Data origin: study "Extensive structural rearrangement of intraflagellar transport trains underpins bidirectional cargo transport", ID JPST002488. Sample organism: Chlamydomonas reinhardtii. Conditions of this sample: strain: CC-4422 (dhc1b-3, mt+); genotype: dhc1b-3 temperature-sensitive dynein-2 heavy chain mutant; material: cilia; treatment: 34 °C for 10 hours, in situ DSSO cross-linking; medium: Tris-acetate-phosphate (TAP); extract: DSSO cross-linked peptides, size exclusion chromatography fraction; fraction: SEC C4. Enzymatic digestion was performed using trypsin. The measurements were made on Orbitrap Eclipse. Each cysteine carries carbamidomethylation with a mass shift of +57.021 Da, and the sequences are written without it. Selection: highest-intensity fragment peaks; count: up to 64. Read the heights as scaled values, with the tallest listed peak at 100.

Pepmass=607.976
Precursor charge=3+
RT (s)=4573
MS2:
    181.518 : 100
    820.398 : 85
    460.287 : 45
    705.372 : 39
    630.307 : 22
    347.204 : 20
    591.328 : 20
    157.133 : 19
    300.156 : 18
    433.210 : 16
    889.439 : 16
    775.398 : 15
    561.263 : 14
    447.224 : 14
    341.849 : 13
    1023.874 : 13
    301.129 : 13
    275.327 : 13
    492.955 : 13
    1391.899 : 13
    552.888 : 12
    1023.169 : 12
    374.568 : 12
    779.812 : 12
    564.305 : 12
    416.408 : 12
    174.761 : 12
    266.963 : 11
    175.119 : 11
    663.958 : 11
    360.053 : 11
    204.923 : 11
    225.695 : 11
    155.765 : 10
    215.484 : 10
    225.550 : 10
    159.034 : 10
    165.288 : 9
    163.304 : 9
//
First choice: LADFVTQNIDNMLATR
Conf.: near certain
Modified residues: none
Elemental formula: C78H128N22O26S
Calculated monoisotopic mass: 1820.9091 Da
Bond coverage: 10 of 15
From protein: Uncharacterized protein (CHLRE_06g275950v5, A0A2K3DNN1)
Taxon: Chlamydomonas reinhardtii
Observed mass: 1820.906 Da
Annotation:
157.133 a2
175.119 y1
300.156 b3
347.204 y3
433.210 ADFV internal
447.224 b4
460.287 y4
591.328 y5
630.307 y11-17(2+)
705.372 y6
775.398 b7
820.398 y7
889.439 b8